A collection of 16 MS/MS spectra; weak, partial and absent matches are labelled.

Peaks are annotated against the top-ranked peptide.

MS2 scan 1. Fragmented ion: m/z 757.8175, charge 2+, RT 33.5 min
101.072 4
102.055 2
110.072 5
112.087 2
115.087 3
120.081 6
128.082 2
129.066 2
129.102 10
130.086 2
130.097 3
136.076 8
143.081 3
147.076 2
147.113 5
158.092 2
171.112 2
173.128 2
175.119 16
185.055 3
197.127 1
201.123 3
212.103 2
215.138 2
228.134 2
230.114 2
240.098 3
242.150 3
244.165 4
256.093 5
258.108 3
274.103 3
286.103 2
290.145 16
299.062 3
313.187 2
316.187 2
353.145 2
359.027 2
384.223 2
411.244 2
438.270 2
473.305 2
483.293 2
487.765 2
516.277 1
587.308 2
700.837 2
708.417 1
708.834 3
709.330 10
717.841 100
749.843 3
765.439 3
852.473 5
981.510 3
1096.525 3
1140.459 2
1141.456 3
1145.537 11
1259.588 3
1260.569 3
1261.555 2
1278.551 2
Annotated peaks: none
Shortlist: unassigned

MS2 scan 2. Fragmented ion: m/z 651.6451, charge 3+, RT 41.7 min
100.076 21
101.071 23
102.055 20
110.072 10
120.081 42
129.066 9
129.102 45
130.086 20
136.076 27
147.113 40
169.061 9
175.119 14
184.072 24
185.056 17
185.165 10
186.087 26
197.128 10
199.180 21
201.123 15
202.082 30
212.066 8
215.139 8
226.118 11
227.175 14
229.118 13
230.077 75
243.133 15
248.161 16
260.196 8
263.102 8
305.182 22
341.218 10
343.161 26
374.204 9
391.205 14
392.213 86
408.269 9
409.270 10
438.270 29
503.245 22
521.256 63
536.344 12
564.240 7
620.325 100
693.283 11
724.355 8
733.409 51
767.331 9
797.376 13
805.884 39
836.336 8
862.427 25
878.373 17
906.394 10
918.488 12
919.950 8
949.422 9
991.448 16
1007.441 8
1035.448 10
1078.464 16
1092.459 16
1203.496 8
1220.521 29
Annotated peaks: none
Shortlist: unidentified

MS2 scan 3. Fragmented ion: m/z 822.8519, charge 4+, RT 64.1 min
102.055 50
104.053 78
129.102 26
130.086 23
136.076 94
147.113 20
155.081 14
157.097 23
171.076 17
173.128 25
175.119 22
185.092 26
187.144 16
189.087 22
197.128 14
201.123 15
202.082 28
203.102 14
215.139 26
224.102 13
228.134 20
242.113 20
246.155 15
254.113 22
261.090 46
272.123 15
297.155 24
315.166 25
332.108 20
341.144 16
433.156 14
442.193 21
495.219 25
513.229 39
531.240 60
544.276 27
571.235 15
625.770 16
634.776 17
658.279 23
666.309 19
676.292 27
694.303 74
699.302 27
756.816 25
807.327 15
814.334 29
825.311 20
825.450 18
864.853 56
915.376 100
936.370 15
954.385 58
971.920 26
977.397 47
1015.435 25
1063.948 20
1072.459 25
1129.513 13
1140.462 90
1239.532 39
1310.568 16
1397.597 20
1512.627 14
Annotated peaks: none
Shortlist: unidentified

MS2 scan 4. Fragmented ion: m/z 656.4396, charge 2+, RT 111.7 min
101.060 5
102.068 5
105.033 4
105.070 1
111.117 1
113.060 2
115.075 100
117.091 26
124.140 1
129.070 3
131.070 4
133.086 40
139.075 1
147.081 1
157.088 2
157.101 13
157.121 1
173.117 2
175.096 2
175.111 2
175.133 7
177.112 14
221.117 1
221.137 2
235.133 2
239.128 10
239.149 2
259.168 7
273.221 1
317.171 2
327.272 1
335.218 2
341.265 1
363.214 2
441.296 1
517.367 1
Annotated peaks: none
Shortlist: no peptide assigned

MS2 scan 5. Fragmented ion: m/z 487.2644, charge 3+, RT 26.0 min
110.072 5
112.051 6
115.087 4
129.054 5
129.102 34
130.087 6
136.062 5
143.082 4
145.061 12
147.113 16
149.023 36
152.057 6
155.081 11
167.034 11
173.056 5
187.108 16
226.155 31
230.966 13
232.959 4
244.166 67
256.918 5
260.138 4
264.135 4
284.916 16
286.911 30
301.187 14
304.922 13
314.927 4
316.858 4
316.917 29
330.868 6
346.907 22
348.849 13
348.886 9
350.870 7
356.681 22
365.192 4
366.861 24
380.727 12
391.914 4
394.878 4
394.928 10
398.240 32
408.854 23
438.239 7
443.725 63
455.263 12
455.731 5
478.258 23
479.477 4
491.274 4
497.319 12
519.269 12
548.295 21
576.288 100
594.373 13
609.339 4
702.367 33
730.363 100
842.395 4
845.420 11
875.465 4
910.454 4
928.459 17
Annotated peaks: none
Shortlist: unassigned

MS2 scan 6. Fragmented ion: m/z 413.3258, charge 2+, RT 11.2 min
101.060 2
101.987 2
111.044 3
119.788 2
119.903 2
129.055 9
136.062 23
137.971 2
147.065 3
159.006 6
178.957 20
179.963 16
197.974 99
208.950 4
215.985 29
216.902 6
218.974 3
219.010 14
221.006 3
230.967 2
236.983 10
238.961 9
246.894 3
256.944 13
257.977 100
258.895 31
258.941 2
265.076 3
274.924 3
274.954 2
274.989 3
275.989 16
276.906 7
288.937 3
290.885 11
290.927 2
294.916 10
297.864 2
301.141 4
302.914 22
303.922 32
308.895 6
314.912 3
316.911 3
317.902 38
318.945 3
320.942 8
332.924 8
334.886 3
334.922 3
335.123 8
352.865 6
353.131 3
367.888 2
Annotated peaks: none
Shortlist: no peptide assigned

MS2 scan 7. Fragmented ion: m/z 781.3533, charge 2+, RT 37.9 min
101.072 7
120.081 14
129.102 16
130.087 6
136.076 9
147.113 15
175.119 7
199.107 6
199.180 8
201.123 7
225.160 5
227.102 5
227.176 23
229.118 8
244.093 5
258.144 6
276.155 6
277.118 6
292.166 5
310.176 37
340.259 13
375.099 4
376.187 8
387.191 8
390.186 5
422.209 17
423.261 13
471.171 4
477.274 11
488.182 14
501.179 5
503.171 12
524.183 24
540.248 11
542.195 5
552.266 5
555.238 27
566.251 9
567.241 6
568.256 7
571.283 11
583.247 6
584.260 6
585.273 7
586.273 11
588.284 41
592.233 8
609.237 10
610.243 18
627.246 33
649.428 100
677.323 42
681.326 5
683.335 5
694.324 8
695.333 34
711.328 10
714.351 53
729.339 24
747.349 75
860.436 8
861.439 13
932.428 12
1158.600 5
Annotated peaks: none
Shortlist: unidentified

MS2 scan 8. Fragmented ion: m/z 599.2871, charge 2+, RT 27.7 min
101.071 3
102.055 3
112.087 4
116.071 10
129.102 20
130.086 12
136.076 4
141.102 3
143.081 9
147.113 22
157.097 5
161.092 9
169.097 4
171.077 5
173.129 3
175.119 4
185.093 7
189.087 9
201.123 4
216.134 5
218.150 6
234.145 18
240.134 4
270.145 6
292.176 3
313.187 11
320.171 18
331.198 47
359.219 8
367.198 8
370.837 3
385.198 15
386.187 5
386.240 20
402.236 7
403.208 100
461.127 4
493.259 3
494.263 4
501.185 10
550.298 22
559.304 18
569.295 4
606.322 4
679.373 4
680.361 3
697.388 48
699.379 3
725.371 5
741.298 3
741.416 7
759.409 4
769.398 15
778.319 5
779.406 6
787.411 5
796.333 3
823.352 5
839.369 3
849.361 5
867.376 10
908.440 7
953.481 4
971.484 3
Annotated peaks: none
Shortlist: unidentified

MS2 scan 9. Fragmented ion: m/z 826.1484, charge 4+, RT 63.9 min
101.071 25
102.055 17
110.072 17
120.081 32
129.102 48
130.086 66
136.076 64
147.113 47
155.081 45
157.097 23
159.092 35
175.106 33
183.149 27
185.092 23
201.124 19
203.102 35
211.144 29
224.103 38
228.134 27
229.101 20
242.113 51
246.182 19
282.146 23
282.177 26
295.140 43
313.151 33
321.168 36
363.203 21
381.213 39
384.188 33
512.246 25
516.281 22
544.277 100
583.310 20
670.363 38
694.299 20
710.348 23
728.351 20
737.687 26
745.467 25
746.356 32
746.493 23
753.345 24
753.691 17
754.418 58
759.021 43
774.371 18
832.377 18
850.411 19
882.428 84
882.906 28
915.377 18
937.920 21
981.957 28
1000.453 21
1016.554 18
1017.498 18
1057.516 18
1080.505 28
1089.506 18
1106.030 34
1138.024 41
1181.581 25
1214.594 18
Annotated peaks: none
Shortlist: no reliable match

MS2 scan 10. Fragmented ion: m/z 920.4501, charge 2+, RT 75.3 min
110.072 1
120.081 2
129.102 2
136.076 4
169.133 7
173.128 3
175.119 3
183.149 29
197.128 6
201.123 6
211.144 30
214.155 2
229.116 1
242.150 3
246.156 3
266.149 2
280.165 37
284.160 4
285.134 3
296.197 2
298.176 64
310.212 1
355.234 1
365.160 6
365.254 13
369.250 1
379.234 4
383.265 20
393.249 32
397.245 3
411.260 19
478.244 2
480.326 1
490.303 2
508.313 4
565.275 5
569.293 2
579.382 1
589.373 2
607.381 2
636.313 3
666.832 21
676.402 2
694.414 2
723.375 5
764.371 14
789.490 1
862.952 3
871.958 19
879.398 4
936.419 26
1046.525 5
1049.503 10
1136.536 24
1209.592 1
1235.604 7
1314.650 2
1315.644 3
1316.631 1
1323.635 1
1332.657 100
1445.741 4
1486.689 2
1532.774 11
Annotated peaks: none
Shortlist: no reliable match

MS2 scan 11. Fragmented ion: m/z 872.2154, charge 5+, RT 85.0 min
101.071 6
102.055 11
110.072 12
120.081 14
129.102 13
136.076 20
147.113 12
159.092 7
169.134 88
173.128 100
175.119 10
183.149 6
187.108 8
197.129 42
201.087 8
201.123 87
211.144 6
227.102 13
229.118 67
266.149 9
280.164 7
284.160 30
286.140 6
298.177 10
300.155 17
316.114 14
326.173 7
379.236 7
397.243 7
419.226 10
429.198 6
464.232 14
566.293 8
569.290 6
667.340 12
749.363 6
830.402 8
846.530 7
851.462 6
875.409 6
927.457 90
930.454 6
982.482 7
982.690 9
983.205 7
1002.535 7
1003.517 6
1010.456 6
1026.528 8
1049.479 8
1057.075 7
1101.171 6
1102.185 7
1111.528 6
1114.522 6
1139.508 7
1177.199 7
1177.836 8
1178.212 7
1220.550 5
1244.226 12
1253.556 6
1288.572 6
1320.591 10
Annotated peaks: none
Shortlist: unknown

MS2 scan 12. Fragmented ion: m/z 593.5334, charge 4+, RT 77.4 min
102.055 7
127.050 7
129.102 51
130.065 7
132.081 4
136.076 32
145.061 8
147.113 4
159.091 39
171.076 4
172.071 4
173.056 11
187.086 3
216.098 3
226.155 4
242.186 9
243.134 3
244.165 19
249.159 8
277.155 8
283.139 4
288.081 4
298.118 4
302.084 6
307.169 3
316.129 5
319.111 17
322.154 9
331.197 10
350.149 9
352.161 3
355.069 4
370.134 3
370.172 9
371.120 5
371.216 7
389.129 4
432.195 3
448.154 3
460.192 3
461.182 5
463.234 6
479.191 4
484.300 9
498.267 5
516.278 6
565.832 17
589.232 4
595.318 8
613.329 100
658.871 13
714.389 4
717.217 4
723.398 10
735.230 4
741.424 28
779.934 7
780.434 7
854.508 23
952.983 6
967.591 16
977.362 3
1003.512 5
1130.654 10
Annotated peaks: none
Shortlist: unidentified

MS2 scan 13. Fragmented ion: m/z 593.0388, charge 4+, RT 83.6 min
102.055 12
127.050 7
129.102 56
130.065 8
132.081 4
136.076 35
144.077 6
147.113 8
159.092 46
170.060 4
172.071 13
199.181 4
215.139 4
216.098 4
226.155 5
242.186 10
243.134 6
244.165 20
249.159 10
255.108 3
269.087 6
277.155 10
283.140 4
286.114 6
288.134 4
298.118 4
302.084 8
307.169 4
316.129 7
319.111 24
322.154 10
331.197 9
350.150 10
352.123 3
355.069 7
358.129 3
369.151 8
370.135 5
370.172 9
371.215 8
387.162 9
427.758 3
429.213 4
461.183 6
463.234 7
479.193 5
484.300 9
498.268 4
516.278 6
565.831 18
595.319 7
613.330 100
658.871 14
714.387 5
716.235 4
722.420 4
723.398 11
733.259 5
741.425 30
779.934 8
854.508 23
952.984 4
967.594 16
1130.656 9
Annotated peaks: none
Shortlist: unidentified

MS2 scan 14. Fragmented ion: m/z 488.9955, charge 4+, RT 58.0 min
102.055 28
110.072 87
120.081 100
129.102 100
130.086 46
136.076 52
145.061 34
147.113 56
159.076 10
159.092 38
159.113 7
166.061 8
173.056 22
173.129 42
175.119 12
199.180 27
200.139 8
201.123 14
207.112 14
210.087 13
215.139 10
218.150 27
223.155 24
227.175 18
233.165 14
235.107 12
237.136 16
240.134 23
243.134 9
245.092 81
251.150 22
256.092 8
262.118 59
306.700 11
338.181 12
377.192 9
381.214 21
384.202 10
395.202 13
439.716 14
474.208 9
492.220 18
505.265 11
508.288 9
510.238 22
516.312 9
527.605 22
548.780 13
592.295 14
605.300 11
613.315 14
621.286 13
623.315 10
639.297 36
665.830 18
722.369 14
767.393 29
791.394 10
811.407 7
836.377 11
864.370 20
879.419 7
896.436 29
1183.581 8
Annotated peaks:
  147.11 y1+ +K
  218.15 y2+ +A
  381.21 y3+ +Y
  639.30 y5+ +EE
  767.39 y6+ +K
  384.20 y6++
  896.44 y7+ +E
  505.27 y8++ +I
  548.78 y9++ +S
  1183.58 y10+ +S
  592.30 y10++
  395.20 y10+++
  665.83 y11++ +F
  722.37 y12++ +I
  527.61 y13+++ +H
  613.32 y16+++ +GTV
  129.10 y1-H2O+
  130.09 y1-NH3+
  200.14 y2-H2O+
  201.12 y2-NH3+
  621.29 y5-H2O+
  439.72 y7-H2O++
  256.09 b3-NH3+
  492.22 b5-NH3+
  605.30 b6-NH3+
  159.08 int. GT
  207.11 int. FS-CO
  215.14 int. IE-CO
  223.16 int. HI-CO
  235.11 int. FS
  237.14 int. VH
  243.13 int. IE
  251.15 int. HI
  338.18 int. TVH
  102.06 immonium E
  110.07 immonium H
  120.08 immonium F
  136.08 immonium Y
Shortlist:
1. NGTVHIFSSIEKEEYAK selected as M+1	strong, 90%
Cleavages seen: 13 of 16

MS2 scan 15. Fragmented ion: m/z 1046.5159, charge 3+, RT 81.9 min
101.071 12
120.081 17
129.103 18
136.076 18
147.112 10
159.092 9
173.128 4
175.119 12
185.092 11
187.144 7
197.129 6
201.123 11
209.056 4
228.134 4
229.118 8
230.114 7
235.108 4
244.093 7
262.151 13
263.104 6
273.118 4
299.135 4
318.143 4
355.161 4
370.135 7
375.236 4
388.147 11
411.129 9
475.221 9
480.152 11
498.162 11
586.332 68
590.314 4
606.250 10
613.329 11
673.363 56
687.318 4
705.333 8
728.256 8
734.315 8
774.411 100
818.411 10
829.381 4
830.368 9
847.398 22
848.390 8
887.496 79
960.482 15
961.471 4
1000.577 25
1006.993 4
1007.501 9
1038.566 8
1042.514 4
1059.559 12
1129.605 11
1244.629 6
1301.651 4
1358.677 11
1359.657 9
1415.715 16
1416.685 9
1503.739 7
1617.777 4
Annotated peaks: none
Shortlist: none found

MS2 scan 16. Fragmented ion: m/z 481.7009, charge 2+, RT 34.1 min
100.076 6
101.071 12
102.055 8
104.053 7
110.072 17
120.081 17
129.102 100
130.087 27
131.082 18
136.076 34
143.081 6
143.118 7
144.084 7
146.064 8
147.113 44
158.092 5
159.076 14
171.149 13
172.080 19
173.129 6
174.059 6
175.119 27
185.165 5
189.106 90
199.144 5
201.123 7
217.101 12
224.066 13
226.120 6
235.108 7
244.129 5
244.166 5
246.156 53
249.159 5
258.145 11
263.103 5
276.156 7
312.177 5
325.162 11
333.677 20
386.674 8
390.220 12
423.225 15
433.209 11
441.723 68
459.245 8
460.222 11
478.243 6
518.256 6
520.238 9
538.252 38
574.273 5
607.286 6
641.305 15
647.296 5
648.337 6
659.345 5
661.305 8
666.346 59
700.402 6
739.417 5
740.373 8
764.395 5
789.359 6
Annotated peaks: none
Shortlist: not identified

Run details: The sample was taken from Drosophila melanogaster. The digesting enzyme was trypsin. Mass spectrometer: Q Exactive. Fragmentation method: HCD.